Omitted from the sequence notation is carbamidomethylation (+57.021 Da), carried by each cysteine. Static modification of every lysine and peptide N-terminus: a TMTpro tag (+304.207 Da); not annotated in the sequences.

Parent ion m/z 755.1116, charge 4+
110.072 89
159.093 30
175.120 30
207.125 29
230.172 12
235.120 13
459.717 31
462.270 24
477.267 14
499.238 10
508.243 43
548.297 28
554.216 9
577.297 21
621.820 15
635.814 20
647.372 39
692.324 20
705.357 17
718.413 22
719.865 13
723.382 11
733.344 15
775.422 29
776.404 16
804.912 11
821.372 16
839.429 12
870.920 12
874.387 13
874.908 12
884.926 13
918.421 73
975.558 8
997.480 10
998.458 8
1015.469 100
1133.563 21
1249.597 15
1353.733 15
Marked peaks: {"175.120": "y1", "462.270": "y4", "577.297": "y5", "692.324": "y6", "821.372": "y7", "918.421": "y8", "459.717": "y8²⁺", "1015.469": "y9", "508.243": "y9²⁺", "1249.597": "y11", "477.267": "b2", "548.297": "b3", "647.372": "b4", "718.413": "b5", "775.422": "b6", "1133.563": "b9", "635.814": "b10²⁺", "719.865": "b12²⁺", "776.404": "b13²⁺", "804.912": "b14²⁺", "884.926": "b15²⁺", "997.480": "y9-H2O", "998.458": "y9-NH3", "499.238": "y9-H2O²⁺", "207.125": "internal HP-CO", "235.120": "internal HP", "554.216": "internal PPEDD", "110.072": "immonium H", "159.093": "immonium W"}
Likeliest peptide: GDAVAGWGDHPALGCPHPPEDDSSLR, 0.99
PTMs: only the fixed ones; Monoisotopic mass: 3016.4058 Da; Error: +3.8 ppm; Share of listed intensity explained: 85%; Backbone bonds with an ion: 18 of 25; Protein: Serine/threonine-protein kinase LMTK3 (Lmtk3, Q5XJV6)

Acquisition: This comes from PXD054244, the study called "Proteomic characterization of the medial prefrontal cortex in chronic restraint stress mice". The sample material stems from Mus musculus. Sample details: material: medial prefrontal cortex. Proteolysis was carried out with trypsin. Which instrument? Orbitrap Fusion Lumos.